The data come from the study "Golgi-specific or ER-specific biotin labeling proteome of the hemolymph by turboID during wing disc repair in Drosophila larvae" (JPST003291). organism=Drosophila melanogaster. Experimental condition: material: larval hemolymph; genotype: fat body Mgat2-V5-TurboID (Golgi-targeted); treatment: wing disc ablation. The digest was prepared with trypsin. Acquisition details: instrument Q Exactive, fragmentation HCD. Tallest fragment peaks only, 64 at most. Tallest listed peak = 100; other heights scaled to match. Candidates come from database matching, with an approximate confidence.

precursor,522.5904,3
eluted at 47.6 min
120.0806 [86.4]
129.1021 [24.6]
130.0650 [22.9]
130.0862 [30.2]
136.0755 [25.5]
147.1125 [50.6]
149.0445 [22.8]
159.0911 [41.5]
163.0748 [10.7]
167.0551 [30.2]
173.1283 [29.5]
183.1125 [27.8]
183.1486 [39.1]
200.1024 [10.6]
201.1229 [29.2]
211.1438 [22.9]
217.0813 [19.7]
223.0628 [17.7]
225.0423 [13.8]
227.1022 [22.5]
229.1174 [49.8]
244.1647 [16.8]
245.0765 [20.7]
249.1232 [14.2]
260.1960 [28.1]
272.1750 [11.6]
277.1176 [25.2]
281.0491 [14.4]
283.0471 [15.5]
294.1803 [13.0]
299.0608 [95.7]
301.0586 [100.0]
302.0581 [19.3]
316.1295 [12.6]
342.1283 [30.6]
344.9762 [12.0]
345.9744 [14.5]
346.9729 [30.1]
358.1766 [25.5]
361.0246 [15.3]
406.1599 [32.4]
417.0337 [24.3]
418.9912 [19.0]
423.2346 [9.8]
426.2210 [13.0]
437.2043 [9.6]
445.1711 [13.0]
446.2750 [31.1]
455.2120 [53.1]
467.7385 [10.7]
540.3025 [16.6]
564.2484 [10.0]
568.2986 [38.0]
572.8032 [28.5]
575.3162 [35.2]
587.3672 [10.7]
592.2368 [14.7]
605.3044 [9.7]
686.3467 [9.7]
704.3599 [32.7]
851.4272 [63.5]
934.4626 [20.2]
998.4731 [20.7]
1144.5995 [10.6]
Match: IDEPLM(+15.99)FEEWIK [98%]
Mods: oxidation on M6 | Chemical formula: C73H108N14O22S | Monoisotopic mass: 1564.7483 Da | Error: +0.7 ppm | Bonds covered: 9 of 11 | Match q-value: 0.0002 | Measured neutral mass: 1564.749 Da | Residues the ladder does not order: I1-D2, E3-P4
Fragment annotation:
- 120.0806: F immonium
- 129.1021: y1-H2O
- 130.0862: y1-NH3
- 147.1125: y1
- 159.0911: W immonium
- 201.1229: a2
- 229.1174: b2
- 260.1960: y2
- 342.1283: int DEP
- 358.1766: int PLM(+15.99)
- 406.1599: int FEE
- 426.2210: y6++
- 437.2043: b4-H2O
- 445.1711: int EEW
- 446.2750: y3
- 455.2120: b4
- 540.3025: a5
- 568.2986: b5
- 575.3162: y4
- 592.2368: int FEEW
- 686.3467: y5-H2O
- 704.3599: y5
- 851.4272: y6
- 934.4626: y7-CH4SO
- 1144.5995: y9-CH4SO